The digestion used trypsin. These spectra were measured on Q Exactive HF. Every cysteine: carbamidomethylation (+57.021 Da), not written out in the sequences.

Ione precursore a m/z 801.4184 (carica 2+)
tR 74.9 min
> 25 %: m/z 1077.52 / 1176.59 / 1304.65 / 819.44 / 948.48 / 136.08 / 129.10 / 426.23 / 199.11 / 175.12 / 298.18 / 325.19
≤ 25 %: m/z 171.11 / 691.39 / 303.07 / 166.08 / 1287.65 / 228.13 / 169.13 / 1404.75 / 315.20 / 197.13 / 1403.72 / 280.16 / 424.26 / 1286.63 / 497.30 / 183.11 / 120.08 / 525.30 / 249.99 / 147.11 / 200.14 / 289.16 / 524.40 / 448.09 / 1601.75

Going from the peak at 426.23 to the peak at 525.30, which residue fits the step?
The distance between the peaks is 99.07, which fits the residue mass of valine (V), 99.07.

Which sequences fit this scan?
TPVQVN(deam)EAAGFVVNR
Match confidence: fairly high

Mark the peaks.
y10 1077.52, y11 1176.59, y12 1304.65, b4 426.23, b2 199.11, y1 175.12, b3 298.18, int. PVQ 325.19, a2 171.11, y6 691.39, int. VQ 228.13, int. PV-CO 169.13, int. PV 197.13, y13 1403.72, b3-H2O 280.16, y12-H2O 1286.63, a5 497.30, imm(F) 120.08, b5 525.30, int. VQ-CO 200.14, y2 289.16

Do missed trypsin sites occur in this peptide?
The peptide contains none.

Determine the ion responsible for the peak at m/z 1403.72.
The signal at m/z 1403.72 is annotated y13: the last 13 residues (VQVNEAAGFVVNR), charge 1+.

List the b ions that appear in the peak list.
b2, b3, b4 and b5.